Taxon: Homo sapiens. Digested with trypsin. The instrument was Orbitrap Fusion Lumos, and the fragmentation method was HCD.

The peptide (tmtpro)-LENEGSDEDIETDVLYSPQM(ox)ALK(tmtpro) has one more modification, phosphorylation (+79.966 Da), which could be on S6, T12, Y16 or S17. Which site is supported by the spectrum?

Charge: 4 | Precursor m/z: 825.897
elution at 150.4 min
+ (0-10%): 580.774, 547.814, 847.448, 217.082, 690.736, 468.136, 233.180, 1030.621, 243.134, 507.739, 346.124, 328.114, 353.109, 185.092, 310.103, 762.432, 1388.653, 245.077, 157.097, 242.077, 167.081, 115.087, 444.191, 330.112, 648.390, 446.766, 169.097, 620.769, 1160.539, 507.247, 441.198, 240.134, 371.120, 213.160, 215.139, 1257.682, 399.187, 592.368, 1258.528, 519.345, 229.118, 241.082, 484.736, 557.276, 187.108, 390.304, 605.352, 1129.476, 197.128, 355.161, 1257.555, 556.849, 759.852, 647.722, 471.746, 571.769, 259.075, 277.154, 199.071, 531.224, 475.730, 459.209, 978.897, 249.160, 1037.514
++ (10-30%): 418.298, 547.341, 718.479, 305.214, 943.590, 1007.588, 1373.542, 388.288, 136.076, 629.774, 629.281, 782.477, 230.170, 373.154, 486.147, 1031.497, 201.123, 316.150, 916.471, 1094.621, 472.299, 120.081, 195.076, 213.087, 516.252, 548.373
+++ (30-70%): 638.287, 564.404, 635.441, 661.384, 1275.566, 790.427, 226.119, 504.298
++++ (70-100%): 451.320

site: S6 | peptide: (tmtpro)-LENEGS(ph)DEDIETDVLYSPQM(ox)ALK(tmtpro). Judged by b7 at 1129.476, b8 at 1258.528 and b9 at 1373.542, the fit is to S6 and not to T12. Agreement with y8 at 1257.682, b8 at 1258.528 and b9 at 1373.542 is found for S6 but not for Y16. Judged by y7^2 at 547.814, y7 at 1094.621 and b9 at 1373.542, the fit is to S6 and not to S17.

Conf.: 0.99
Peak assignments: y1 451.320; y2 564.404; y3 635.441; b3 661.384; b9-98 1275.566; b4 790.427; int PQ 226.119; y6^2 504.298; b1 418.298; b2 547.341; y4-64 718.479; cleaved tag 305.214; y6-64 943.590; y6 1007.588; b9 1373.542; immonium Y 136.076; y4 782.477; int PQM(ox) 373.154; b7-98 1031.497; int DI-28 201.123; int TDV 316.150; b6-98 916.471; y7 1094.621; y6-64^2 472.299; y7^2 547.814; b5 847.448; int TD 217.082; y7-64 1030.621; int IE 243.134; int ETD 346.124; int ETD-18 328.114; int SP 185.092; a4 762.432; b10-98 1388.653; int DE 245.077; int SP-28 157.097; int SP-18 167.081; int PQM(ox)A 444.191; b8-98 1160.539; int VL 213.160; int IE-28 215.139; y8 1257.682; b8 1258.528; a2 519.345; int DI 229.118; int PQM(ox)AL 557.276; a1 390.304; b7 1129.476; int LY 277.154; int TD-18 199.071; int DIET 459.209; int LY-28 249.160